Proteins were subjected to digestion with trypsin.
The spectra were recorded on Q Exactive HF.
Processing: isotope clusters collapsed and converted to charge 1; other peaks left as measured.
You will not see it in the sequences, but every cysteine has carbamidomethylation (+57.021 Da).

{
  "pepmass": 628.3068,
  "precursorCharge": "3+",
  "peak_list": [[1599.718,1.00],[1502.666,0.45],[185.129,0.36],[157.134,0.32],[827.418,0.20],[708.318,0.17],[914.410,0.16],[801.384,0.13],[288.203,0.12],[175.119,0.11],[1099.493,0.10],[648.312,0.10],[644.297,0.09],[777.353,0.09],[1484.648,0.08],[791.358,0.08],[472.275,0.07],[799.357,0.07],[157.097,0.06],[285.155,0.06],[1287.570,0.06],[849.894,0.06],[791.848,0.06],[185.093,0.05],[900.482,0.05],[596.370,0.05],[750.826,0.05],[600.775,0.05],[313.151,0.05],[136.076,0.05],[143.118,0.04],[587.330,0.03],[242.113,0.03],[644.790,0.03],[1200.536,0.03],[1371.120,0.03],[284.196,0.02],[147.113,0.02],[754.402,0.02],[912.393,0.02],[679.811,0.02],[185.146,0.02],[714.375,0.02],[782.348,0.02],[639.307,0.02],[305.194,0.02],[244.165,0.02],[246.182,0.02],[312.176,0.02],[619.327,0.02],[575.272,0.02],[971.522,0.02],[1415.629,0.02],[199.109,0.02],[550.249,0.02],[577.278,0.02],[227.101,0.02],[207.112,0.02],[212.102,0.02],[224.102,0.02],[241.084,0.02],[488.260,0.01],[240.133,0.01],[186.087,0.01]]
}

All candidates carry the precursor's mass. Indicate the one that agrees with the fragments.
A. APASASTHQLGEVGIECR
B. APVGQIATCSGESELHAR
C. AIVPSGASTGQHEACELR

The answer is C.

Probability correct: 0.99
Annotation: int. PS-CO 157.097; a2 157.134; y1 175.119; int. PS 185.093; b2 185.129; int. GQ 186.087; int. PSG-H2O 224.102; int. PSG 242.113; b3 284.196; y2 288.203; int. PSGA 313.151; y9(2+) 550.249; y4 577.278; y10(2+) 600.775; y11(2+) 644.297; y5 648.312; y12(2+) 679.811; y13(2+) 708.318; y6 777.353; y15-H2O(2+) 791.358; y15-NH3(2+) 791.848; y16(2+) 849.894; y7 914.410; y9 1099.493; y10 1200.536; y11 1287.570; y13 1415.629; y14-H2O 1484.648; y14 1502.666; y15 1599.718